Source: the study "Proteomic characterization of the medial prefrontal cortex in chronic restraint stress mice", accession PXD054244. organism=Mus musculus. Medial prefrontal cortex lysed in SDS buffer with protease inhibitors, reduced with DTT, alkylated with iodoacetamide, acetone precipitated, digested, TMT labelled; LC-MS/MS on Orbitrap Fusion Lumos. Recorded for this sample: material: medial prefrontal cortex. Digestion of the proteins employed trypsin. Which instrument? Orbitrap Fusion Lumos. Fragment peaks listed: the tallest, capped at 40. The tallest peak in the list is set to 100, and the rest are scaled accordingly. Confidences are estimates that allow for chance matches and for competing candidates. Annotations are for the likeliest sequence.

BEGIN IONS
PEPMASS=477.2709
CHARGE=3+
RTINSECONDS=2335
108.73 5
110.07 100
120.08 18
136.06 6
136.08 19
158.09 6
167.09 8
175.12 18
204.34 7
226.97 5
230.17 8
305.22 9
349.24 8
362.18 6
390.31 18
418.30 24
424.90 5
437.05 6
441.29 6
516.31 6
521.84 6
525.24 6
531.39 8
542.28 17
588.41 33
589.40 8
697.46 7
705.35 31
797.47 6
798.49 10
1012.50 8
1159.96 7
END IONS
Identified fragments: y(1) 175.12; y(4) 542.28; y(5) 705.35; y(8) 1012.50; b(1) 418.30; b(2) 531.39; b(3) 588.41; y(1)-17 158.09; y(3)-17 362.18; y(4)-17 525.24; a(1) 390.31; Imm-H 110.07; Imm-F 120.08; Imm-Y 136.08; intact tag 305.22
Top candidate: [+304.2071]-ILGHYYGFR [99%]
Modified residues: a TMTpro tag on the N-terminus | Elemental formula: C63[13C]7H101N15[15N]2O15 | Mass error: +4.9 ppm | Share of listed intensity explained: 74% | Bond coverage: 6 of 8 | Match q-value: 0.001 | Source protein: Mitochondrial coenzyme A transporter SLC25A42 (Slc25a42, Q8R0Y8) | Protein positions: 117-125 | Organism: Mus musculus | Neutral mass: 1428.791 Da